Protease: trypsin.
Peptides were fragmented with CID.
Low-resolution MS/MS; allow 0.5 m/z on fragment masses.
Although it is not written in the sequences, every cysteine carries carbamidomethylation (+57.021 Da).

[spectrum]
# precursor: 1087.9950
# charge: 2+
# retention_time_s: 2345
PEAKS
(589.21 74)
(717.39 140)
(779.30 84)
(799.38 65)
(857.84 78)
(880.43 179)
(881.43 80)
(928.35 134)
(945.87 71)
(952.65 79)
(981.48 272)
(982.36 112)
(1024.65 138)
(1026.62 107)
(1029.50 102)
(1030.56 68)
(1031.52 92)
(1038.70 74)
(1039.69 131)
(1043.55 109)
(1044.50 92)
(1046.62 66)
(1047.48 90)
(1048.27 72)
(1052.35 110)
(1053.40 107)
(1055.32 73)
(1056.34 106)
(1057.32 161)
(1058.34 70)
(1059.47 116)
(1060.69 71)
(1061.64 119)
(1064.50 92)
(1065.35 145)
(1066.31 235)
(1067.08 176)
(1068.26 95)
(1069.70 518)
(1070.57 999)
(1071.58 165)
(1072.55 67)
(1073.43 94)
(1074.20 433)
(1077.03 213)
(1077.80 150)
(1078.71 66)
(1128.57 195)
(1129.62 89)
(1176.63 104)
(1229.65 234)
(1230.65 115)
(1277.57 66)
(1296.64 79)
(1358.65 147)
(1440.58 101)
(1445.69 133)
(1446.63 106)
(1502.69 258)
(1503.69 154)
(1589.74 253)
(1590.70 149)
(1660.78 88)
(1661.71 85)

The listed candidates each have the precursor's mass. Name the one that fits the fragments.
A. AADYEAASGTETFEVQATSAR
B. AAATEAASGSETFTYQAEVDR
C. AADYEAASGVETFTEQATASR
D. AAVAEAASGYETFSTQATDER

(B)

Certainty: very high
Identified fragments:
  589.21 y5
  717.39 y6
  880.43 y7
  981.48 y8
  1128.57 y9
  1229.65 y10
  1358.65 y11
  1445.69 y12
  1502.69 y13
  1589.74 y14
  1660.78 y15
  1047.48 b12
  799.38 b10-H2O
  928.35 b11-H2O
  1029.50 b12-H2O
  1176.63 b13-H2O
  1277.57 b14-H2O
  1440.58 b15-H2O
  881.43 y7 iso1
  982.36 y8 iso1
  1030.56 b12-H2O iso1
  1129.62 y9 iso1
  1230.65 y10 iso1
  1446.63 y12 iso1
  1503.69 y13 iso1
  1590.70 y14 iso1
  1661.71 y15 iso1